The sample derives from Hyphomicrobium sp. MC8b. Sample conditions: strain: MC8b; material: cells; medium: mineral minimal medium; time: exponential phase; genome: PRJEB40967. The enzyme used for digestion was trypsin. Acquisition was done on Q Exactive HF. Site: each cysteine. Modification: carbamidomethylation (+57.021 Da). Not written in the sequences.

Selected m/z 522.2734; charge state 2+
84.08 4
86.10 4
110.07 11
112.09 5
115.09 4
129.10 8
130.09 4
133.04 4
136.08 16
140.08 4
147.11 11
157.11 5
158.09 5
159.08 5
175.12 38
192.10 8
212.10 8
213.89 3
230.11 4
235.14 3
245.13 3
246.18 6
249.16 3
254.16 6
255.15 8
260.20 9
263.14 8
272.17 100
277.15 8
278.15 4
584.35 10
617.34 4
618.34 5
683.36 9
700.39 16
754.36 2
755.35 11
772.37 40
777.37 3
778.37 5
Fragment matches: 272.17: y2, 772.37: b6, 175.12: y1, 755.35: b6-NH3, 255.15: y2-NH3, 254.16: b2, 112.09: Imm-R-NH3, 157.11: y1-H2O, 158.09: y1-NH3, 754.36: b6-H2O
Rank 1: RPQFQDPR
Assignment confidence: 0.90
Modifications: none; Molecular formula: C45H70N16O13; Calculated mass: 1042.5308 Da; Error: +1.4 ppm; Matched intensity: 53%; Backbone bonds with an ion: 3 of 7; Protein match: Family 5 extracellular solute-binding protein (HYPDE_37418, N0BGA0); Stretches of unproven order: R1-P2, Q3-D6